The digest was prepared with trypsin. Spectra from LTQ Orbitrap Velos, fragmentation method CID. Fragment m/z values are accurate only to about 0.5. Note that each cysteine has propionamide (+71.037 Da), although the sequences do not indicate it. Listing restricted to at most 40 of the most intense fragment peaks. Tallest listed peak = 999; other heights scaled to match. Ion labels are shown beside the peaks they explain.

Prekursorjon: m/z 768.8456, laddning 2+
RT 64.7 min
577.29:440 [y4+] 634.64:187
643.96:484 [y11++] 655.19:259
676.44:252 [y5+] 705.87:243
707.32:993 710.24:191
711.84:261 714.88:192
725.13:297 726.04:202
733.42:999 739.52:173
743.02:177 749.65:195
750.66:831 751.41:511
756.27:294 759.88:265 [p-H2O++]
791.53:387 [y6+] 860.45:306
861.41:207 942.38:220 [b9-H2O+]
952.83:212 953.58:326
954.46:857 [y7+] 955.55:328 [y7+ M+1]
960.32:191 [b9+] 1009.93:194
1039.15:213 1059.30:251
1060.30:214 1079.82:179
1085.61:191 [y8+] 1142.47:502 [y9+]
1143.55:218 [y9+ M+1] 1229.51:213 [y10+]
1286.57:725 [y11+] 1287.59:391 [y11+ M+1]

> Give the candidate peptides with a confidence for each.
SYGSGMYDVWLMK (prob. 99%)

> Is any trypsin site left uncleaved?
There are none.